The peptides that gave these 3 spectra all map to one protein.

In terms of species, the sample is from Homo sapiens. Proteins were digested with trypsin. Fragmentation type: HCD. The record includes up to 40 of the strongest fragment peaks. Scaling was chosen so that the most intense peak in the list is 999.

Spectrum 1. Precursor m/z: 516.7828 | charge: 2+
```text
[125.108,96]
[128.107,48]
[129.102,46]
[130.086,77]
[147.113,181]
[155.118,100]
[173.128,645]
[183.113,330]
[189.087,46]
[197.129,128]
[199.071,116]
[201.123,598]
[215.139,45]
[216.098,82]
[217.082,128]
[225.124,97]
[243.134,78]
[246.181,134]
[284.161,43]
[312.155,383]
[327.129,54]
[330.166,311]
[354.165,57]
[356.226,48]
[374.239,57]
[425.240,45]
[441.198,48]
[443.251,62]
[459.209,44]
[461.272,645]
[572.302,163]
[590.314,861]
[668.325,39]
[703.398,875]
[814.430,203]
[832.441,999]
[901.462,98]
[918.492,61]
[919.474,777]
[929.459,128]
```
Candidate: LSQ(+0.98)LESQVK
P(correct): 99%
Fragment annotation: 129.102 is y1-H2O | 130.086 is y1-NH3 | 147.113 is y1 | 173.128 is a2 | 183.113 is b2-H2O | 189.087 is internal SQ(+0.98)-CO | 199.071 is internal SQ(+0.98)-H2O | 201.123 is b2 | 215.139 is internal Q(+0.98)L-CO | 216.098 is internal SQ | 217.082 is internal SQ(+0.98) | 243.134 is internal Q(+0.98)L | 246.181 is y2 | 312.155 is b3-H2O | 330.166 is b3 | 374.239 is y3 | 425.240 is b4-H2O | 443.251 is b4 | 459.209 is internal SQ(+0.98)LE | 461.272 is y4 | 590.314 is y5 | 703.398 is y6 | 814.430 is y7-H2O | 832.441 is y7 | 901.462 is y8-H2O | 919.474 is y8

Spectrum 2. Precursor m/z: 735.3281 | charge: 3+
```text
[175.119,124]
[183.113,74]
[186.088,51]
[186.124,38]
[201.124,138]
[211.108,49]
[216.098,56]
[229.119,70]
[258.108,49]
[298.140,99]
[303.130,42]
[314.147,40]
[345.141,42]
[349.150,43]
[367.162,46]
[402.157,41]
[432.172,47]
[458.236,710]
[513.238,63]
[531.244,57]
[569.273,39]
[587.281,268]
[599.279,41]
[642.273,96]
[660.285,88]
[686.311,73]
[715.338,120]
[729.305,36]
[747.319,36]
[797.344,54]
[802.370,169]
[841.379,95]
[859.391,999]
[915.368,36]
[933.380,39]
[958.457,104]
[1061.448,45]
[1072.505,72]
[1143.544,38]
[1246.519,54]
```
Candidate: EVSSQESN(+0.98)AQANVGSQEPADR
P(correct): 95%
Fragment annotation: 175.119 is y1 | 186.088 is internal AN | 201.124 is a2 | 211.108 is b2-H2O | 216.098 is internal SQ | 229.119 is b2 | 258.108 is internal QE | 298.140 is b3-H2O | 303.130 is internal SSQ | 314.147 is internal QAN | 345.141 is internal SQE | 432.172 is internal SSQE | 458.236 is y4 | 531.244 is b5 | 569.273 is y5-H2O | 587.281 is y5 | 642.273 is b6-H2O | 660.285 is b6 | 715.338 is y6 | 729.305 is b7-H2O | 747.319 is b7 | 802.370 is y7 | 841.379 is y8-H2O | 859.391 is y8 | 915.368 is b9-H2O | 933.380 is b9 | 958.457 is y9 | 1061.448 is b10 | 1072.505 is y10 | 1143.544 is y11 | 1246.519 is b12

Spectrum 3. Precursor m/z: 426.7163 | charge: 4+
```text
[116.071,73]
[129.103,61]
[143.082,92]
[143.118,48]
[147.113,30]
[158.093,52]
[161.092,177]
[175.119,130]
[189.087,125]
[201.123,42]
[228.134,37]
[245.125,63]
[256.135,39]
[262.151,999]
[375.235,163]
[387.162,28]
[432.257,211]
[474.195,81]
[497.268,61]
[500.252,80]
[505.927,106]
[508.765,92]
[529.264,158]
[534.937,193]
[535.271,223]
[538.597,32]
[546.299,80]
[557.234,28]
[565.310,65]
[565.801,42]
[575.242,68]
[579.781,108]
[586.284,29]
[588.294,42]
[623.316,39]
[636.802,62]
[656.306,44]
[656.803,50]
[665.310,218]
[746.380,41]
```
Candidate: TSDRDLNRAENGLSR
P(correct): 99%
Fragment annotation: 158.093 is y1-NH3 | 161.092 is a2 | 175.119 is y1 | 189.087 is b2 | 201.123 is internal LS | 228.134 is internal LN | 245.125 is y2-NH3 | 262.151 is y2 | 375.235 is y3 | 387.162 is internal DRD | 432.257 is y4 | 474.195 is internal SDRD | 500.252 is y9-NH3 2+ | 505.927 is y13 3+ | 508.765 is y9 2+ | 534.937 is y14 3+ | 535.271 is y14 3+ M+1 | 546.299 is y5 | 557.234 is b5-H2O | 565.310 is y10 2+ | 575.242 is b5 | 579.781 is b10 2+ | 636.802 is b11 2+ | 656.306 is b12-H2O 2+ | 656.803 is b12-NH3 2+ | 665.310 is b12 2+ | 746.380 is y7

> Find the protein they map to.
Cyclic nucleotide-gated channel alpha-3 (CNGA3, Q16281).

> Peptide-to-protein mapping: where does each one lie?
TSDRDLNRAENGLSR (20-34), EVSSQESNAQANVGSQEPADR (109-129), LSQLESQVK (662-670).

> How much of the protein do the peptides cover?
They cover 45 of 694 residues (6%).